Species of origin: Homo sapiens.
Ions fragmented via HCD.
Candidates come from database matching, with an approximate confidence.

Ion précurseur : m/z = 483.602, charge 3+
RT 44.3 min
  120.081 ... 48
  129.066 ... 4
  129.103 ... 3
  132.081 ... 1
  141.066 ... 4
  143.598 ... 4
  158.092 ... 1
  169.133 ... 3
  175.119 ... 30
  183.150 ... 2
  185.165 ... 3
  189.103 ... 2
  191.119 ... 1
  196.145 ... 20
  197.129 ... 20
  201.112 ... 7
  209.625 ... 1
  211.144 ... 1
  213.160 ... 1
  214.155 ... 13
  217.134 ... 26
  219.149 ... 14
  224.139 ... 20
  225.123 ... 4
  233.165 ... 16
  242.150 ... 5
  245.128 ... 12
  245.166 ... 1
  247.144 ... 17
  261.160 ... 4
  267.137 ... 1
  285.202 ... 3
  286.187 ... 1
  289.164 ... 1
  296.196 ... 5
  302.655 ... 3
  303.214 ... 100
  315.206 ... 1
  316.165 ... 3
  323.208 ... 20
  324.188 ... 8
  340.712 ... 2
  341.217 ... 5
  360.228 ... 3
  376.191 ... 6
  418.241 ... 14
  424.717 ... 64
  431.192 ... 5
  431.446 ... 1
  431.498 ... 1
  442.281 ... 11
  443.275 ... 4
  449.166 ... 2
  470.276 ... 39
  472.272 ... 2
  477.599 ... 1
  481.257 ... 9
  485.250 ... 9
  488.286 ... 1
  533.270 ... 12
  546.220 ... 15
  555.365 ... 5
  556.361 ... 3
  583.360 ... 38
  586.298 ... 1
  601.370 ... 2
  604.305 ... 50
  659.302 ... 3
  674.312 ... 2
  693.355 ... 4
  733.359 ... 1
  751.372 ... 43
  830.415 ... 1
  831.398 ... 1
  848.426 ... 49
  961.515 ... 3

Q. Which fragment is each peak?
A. [(175.12, "y1"), (303.21, "y2"), (418.24, "y3"), (209.63, "y3(2+)"), (533.27, "y4"), (267.14, "y4(2+)"), (604.31, "y5"), (302.66, "y5(2+)"), (751.37, "y6"), (376.19, "y6(2+)"), (848.43, "y7"), (424.72, "y7(2+)"), (961.52, "y8"), (481.26, "y8(2+)"), (242.15, "b2"), (341.22, "b3"), (488.29, "b4"), (601.37, "b5"), (158.09, "y1-NH3"), (285.20, "y2-H2O"), (286.19, "y2-NH3"), (143.60, "y2-NH3(2+)"), (201.11, "y3-NH3(2+)"), (586.30, "y5-H2O"), (733.36, "y6-H2O"), (830.42, "y7-H2O"), (831.40, "y7-NH3"), (224.14, "b2-H2O"), (225.12, "b2-NH3"), (323.21, "b3-H2O"), (324.19, "b3-NH3"), (470.28, "b4-H2O"), (583.36, "b5-H2O"), (214.16, "a2"), (477.60, "parent-H2O(3+)"), (183.15, "int(LP-CO)"), (185.17, "int(LV-CO)"), (211.14, "int(LP)"), (213.16, "int(LV)"), (217.13, "int(PF-CO)"), (219.15, "int(VF-CO)"), (233.17, "int(FL-CO)"), (245.13, "int(PF)"), (247.14, "int(VF)"), (261.16, "int(FL)"), (316.17, "int(PFA)"), (360.23, "int(LVF)"), (431.19, "int(PFAD)"), (449.17, "int(FADD)"), (546.22, "int(PFADD)"), (674.31, "int(PFADDK)"), (120.08, "immonium F")]

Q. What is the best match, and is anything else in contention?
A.
- QLVFLPFADDKR [very strong, 99%]